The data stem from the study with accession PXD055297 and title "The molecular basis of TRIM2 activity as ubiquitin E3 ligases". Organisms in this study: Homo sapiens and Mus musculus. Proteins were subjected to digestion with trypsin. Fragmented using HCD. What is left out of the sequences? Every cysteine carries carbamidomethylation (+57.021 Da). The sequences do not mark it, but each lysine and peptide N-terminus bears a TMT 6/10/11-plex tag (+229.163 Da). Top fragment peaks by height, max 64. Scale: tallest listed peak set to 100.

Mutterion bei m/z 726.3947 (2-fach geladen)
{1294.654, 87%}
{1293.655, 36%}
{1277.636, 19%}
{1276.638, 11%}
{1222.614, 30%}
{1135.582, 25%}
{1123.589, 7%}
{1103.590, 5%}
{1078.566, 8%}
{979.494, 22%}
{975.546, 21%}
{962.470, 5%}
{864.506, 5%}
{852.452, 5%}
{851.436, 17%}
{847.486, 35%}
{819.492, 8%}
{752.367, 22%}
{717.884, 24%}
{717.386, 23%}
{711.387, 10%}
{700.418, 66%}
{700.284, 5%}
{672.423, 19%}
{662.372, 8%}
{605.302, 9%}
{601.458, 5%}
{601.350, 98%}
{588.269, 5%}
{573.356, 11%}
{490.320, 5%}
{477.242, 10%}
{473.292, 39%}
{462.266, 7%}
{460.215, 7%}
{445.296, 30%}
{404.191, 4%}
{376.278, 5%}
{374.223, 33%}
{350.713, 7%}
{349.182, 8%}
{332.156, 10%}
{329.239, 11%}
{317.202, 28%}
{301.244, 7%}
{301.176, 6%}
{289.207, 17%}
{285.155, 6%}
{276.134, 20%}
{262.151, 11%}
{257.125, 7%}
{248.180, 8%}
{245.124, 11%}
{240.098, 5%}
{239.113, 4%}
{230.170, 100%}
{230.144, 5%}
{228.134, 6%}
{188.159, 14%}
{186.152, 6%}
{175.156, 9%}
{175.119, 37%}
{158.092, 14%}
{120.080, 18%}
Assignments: 175.119 is y1 +R; 262.151 is y2 +S; 349.182 is y3 +S; 477.242 is y4 +Q; 605.302 is y5 +Q; 752.367 is y6 +F; 851.436 is y7 +V; 979.494 is y8 +Q; 1078.566 is y9 +V; 1135.582 is y10 +G; 317.202 is b1 +S; 374.223 is b2 +G; 473.292 is b3 +V; 601.350 is b4 +Q; 700.418 is b5 +V; 847.486 is b6 +F; 975.546 is b7 +Q; 158.092 is y1-NH3; 245.124 is y2-NH3; 332.156 is y3-NH3; 460.215 is y4-NH3; 588.269 is y5-NH3; 962.470 is y8-NH3; 289.207 is a1; 445.296 is a3; 573.356 is a4; 672.423 is a5; 819.492 is a6; 717.386 is p-H2O^2+; 717.884 is p-NH3^2+; 228.134 is internal-VQ; 257.125 is internal-QQ; 276.134 is internal-FQ; 285.155 is internal-GVQ; 404.191 is internal-FQQ; 120.080 is immonium F; 230.170 is tag ion
Likeliest peptide: SGVQVFQQSSR
Conf.: high, 99%
PTMs: only the fixed ones | Mass error: +1.2 ppm | Cleavages seen: 10 of 10 | Neutral mass: 1450.775 Da | Order taken from the database: none